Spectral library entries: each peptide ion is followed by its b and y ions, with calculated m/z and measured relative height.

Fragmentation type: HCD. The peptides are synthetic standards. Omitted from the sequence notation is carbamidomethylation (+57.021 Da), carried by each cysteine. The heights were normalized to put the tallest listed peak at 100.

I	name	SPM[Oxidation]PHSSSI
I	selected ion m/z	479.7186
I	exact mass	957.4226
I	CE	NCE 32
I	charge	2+
m/z  Intensität  Zuordnung
110.071  6  imm H
132.102  61  y1
185.092  36  b2
219.134  75  y2
283.623  22  b5(2+)
306.166  8  y3
327.139  22  b6(2+)
332.127  13  b3
370.655  26  b7(2+)
393.198  5  y4
414.171  10  b8(2+)
436.203  97  y8(2+)
530.257  45  y5
566.239  28  b5
627.310  100  y6
653.271  17  b6
740.303  20  b7
774.345  30  y7
827.335  18  b8
871.398  8  y8

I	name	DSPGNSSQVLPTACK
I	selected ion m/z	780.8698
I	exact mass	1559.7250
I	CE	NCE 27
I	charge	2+
m/z  Intensität  Zuordnung
147.113  2  y1
203.066  1  b2
307.143  6  y2
357.140  1  b4
378.181  4  y3
471.183  2  b5
479.228  2  y4
558.215  1  b6
576.281  48  y5
602.803  1  y11(2+)
645.247  1  b7
679.840  100  y13(2+)
689.365  17  y6
723.356  2  y14(2+)
773.306  1  b8
788.433  7  y7
872.374  4  b9
916.492  4  y8
985.458  5  b10
1003.524  10  y9
1090.556  9  y10
1183.559  1  b12
1204.599  3  y11
1254.596  1  b13
1261.620  4  y12
1358.673  2  y13

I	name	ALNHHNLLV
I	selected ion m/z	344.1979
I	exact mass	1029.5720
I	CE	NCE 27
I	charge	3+
m/z  Intensität  Zuordnung
118.086  80  y1
185.128  9  b2
287.148  8  b5(2+)
344.170  100  b6(2+)
400.712  40  b7(2+)
436.230  7  b4
573.289  25  b5
687.332  27  b6
800.416  14  b7

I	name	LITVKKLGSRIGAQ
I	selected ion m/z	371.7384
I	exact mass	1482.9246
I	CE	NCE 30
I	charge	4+
m/z  Intensität  Zuordnung
147.076  56  y1
218.114  4  y2
227.175  100  b2
386.244  6  y11(3+)
419.926  11  y12(3+)
422.947  11  b12(3+)
446.626  14  b13(3+)
470.813  7  b9(2+)
529.327  21  y10(2+)
548.864  6  b10(2+)
578.862  9  y11(2+)
629.385  18  y12(2+)
633.916  28  b12(2+)
669.435  9  b13(2+)
683.481  9  b6
688.374  20  y7
801.458  20  y8
929.553  9  y9

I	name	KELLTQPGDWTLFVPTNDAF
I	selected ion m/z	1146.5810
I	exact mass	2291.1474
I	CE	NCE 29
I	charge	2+
m/z  Intensität  Zuordnung
237.123  1  y2
258.145  1  b2
352.150  1  y3
371.229  1  b3
466.193  1  y4
484.313  2  b4
567.241  1  y5
585.361  3  b5
635.327  1  b11(2+)
664.294  100  y6
691.869  1  b12(2+)
713.419  13  b6
763.362  13  y7
765.404  2  b13(2+)
810.472  1  b7
814.938  2  b14(2+)
863.464  1  b15(2+)
867.493  1  b8
910.430  2  y8
982.520  3  b9
1023.515  1  y9
1028.523  1  b18(2+)
1064.042  1  b19(2+)
1124.562  1  y10
1168.600  2  b10
1269.647  2  b11
1310.642  1  y11
1382.731  2  b12
1529.800  1  b13
1628.868  1  b14

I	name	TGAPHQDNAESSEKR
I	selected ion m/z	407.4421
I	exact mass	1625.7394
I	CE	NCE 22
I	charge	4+
m/z  Intensität  Zuordnung
159.076  12  b2
303.664  8  y5(2+)
368.185  7  y6(2+)
403.704  4  y7(2+)
434.201  14  y11(3+)
460.725  5  y8(2+)
466.552  55  y12(3+)
490.231  25  y13(3+)
509.238  100  y14(3+)
518.239  13  y9(2+)
582.268  11  y10(2+)
606.321  12  y5
650.797  5  y11(2+)
699.324  6  y12(2+)

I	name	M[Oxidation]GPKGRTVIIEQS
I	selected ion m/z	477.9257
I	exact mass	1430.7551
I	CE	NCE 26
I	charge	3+
m/z  Intensität  Zuordnung
106.050  20  y1
205.064  1  b2
234.108  4  y2
363.151  1  y3
422.229  6  b8(2+)
478.771  47  b9(2+)
535.313  79  b10(2+)
599.834  100  b11(2+)
663.864  31  b12(2+)
843.451  1  b8
956.535  3  b9
1069.619  1  b10
1198.661  1  b11

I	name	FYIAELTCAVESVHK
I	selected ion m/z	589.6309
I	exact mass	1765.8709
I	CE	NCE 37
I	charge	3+
m/z  Intensität  Zuordnung
147.113  20  y1
284.172  99  y2
300.161  4  y5(2+)
311.139  100  b2
349.695  3  y6(2+)
383.240  19  y3
424.223  14  b3
465.229  13  y8(2+)
470.272  50  y4
495.260  5  b4
515.753  11  y9(2+)
572.295  7  y10(2+)
599.315  63  y5
624.303  17  b5
636.816  2  y11(2+)
672.335  5  y12(2+)
698.383  56  y6
737.387  5  b6
769.420  61  y7
838.435  1  b7
929.451  60  y8
1030.499  59  y9
1143.583  17  y10
1272.625  8  y11
1343.662  8  y12

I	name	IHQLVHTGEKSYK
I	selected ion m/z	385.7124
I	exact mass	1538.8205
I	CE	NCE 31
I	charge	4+
m/z  Intensität  Zuordnung
147.113  82  y1
199.108  12  y3(2+)
251.150  94  b2
310.176  49  y2
317.163  18  y8(3+)
356.187  12  y6(2+)
364.714  9  b6(2+)
379.209  100  b3
397.208  74  y3
406.711  34  y7(2+)
443.748  7  b8(2+)
465.246  8  b12(3+)
475.241  58  y8(2+)
476.253  53  y12(3+)
492.293  33  b4
524.775  11  y9(2+)
525.303  19  y4
572.317  13  b10(2+)
581.317  5  y10(2+)
591.361  9  b5
645.346  6  y11(2+)
654.346  6  y5
711.367  41  y6
812.415  45  y7
949.474  8  y8

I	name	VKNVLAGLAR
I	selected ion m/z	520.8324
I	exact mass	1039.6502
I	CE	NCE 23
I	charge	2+
m/z  Intensität  Zuordnung
175.119  5  y1
228.171  55  b2
246.156  3  y2
342.214  13  b3
359.240  2  y3
407.251  1  y8(2+)
416.262  24  y4
441.282  22  b4
471.298  38  y9(2+)
487.299  37  y5
554.366  18  b5
600.383  53  y6
625.403  12  b6
682.425  1  b7
699.451  20  y7
795.509  2  b8
813.494  100  y8
866.546  2  b9

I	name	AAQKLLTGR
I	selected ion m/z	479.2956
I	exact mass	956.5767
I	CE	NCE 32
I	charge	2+
m/z  Intensität  Zuordnung
143.081  19  b2
175.119  8  y1
232.140  7  y2
271.140  15  b3
333.188  23  y3
344.229  11  y6(2+)
408.259  9  y7(2+)
443.777  18  y8(2+)
446.272  60  y4
512.319  12  b5
559.356  100  y5
625.403  3  b6
687.451  67  y6
726.451  1  b7
815.510  19  y7
886.547  2  y8

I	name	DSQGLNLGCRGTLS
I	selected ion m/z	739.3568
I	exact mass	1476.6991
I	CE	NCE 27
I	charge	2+
m/z  Intensität  Zuordnung
106.050  4  y1
203.066  9  b2
219.134  16  y2
331.125  8  b3
377.203  2  y4
388.146  41  b4
501.230  17  b5
533.304  9  y5
545.787  2  y10(2+)
551.259  2  b10(2+)
615.273  9  b6
630.294  11  b12(2+)
638.327  13  y12(2+)
681.843  8  y13(2+)
686.836  8  b13(2+)
693.335  18  y6
728.357  20  b7
750.356  100  y7
863.440  44  y8
977.483  85  y9
1090.567  12  y10
1101.511  5  b10
1147.589  47  y11
1158.532  4  b11
1259.580  12  b12

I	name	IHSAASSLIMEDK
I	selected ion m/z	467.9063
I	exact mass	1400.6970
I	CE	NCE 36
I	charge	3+
m/z  Intensität  Zuordnung
147.113  59  y1
251.150  82  b2
262.140  90  y2
338.182  26  b3
391.182  18  y3
409.219  57  b4
480.257  43  b5
522.223  100  y4
567.289  18  b6
635.307  53  y5
654.321  20  b7